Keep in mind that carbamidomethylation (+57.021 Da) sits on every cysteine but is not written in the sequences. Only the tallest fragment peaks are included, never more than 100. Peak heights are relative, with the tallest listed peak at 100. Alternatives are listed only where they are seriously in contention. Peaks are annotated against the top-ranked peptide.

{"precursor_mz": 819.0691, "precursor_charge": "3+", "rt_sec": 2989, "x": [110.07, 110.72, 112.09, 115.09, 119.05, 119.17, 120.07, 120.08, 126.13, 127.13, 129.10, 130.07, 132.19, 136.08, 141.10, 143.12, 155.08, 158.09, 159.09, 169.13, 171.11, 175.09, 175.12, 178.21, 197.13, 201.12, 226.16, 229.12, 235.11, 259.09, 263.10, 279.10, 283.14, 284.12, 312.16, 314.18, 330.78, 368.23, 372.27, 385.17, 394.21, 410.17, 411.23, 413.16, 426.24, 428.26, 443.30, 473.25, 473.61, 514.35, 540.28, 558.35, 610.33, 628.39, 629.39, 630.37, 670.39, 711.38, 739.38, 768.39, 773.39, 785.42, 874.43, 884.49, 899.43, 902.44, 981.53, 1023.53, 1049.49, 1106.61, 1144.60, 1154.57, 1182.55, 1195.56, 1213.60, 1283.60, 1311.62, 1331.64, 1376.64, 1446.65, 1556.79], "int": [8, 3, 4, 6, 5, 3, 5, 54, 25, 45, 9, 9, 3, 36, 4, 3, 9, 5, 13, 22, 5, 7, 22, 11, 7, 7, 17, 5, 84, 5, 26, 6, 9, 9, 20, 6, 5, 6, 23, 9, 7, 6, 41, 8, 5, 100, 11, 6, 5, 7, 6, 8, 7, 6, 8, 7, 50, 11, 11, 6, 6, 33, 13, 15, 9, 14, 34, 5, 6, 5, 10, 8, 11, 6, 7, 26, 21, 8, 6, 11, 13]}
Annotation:
175.12	y1
428.26	y4
670.39	y6
785.42	y7
884.49	y8
981.53	y9
1144.60	y10
1556.79	y14
1023.53	y18²⁺
263.10	b2
410.17	b3
899.43	b7
1182.55	b10
1311.62	b11
158.09	y1-NH3
314.18	y3-NH3
411.23	y4-NH3
540.28	y5-NH3
768.39	y7-NH3
235.11	a2
1154.57	a10
1283.60	a11
143.12	int GL-CO
155.08	int PG
169.13	int PV-CO
171.11	int GL
197.13	int PV
201.12	int DL-CO
229.12	int DL
259.09	int EE
284.12	int PGE
312.16	int PVD
413.16	int PGEE
112.09	imm R-NH3
120.08	imm F
136.08	imm Y
Ranked matches:
  DFFYGLRPGEEYPVDLEPGVR: very high
Molecular formula: C114H163N27O34; Monoisotopic mass: 2454.1856 Da; Share of listed intensity explained: 64%; Taxon: Actinosynnema pretiosum; Observed mass: 2454.185 Da; Stretches of unproven order: D1-F2, Y4-R7, P8-E10, L16-E17, P18-V20

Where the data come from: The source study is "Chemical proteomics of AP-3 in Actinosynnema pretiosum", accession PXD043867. Organism(s): Actinosynnema pretiosum. Recorded for this sample: strain: ATCC 31280; material: mycelium cell lysate; genotype: wild type; extract: photoaffinity probe pull-down, streptavidin enrichment; tmt mix: dead-YNE control probe (126) and QG-YNE AP-3 probe (127). The protease used was trypsin. Acquisition: HCD on Orbitrap Fusion Lumos.